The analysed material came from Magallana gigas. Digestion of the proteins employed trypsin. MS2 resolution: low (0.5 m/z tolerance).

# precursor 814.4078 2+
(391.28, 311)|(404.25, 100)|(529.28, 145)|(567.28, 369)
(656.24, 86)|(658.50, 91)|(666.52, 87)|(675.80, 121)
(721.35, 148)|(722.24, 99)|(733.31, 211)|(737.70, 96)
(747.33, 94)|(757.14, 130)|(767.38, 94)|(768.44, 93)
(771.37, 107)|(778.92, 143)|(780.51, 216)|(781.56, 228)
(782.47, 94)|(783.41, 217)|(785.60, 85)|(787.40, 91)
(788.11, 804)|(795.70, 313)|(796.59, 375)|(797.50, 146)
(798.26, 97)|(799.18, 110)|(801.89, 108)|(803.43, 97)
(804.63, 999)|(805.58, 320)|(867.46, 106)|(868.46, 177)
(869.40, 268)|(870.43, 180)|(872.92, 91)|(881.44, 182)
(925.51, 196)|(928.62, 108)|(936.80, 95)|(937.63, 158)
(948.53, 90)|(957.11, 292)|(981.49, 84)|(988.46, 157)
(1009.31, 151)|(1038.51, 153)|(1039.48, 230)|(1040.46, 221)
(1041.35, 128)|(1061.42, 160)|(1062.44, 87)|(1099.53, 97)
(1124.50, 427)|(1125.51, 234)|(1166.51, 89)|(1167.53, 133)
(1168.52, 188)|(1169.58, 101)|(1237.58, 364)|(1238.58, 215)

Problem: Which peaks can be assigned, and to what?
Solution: y4 = 404.25, y5 = 567.28, y7 = 780.51, y8 = 881.44, y10 = 1124.50, y11 = 1237.58, y12^2 = 675.80, b3 = 391.28, b6 = 747.33, b9 = 1061.42, b9 iso1 = 1062.44, y10 iso1 = 1125.51, y11 iso1 = 1238.58

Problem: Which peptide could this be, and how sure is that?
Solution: NYIIDQTNVYASAR
Confidence in the match: secure, 99%

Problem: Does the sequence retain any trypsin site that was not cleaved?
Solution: The peptide contains none.

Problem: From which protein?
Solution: Uncharacterized protein (A0A8W8LIF9), residues 540 to 553; it is shared, with other genes numbering 4.

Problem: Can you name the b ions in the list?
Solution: b3, b6 and b9.